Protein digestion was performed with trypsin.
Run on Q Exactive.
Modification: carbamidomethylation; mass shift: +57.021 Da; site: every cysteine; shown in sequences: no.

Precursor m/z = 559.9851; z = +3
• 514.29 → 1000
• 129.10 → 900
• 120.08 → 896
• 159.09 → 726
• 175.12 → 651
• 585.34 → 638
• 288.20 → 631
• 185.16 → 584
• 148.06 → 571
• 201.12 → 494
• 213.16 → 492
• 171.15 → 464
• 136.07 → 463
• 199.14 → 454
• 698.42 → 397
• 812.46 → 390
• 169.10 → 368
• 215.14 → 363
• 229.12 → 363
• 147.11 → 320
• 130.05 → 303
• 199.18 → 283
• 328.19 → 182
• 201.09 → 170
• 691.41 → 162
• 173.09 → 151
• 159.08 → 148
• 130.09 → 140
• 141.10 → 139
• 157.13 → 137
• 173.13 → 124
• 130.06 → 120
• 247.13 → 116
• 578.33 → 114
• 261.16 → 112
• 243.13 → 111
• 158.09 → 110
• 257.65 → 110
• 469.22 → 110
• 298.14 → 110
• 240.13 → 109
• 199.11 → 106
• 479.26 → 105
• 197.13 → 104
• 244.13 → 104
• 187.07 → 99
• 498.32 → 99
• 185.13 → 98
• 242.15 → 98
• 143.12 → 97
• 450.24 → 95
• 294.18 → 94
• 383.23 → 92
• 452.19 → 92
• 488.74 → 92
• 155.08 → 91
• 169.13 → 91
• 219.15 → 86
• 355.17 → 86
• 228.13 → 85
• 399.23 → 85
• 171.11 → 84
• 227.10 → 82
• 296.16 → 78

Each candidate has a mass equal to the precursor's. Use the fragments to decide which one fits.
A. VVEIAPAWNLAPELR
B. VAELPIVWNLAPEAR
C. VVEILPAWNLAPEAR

A

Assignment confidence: high
Ion assignments: y1-NH3+ = 158.09, Imm-W = 159.09, a2+ = 171.15, y1+ = 175.12, b2+ = 199.14, internal-APA = 240.13, y4++ = 257.65, y2+ = 288.20, internal-APE = 298.14, b3+ = 328.19, internal-PAW = 355.17, y3-H2O+ = 399.23, internal-PAWN = 469.22, y4+ = 514.29, y5+ = 585.34, y6+ = 698.42, y7+ = 812.46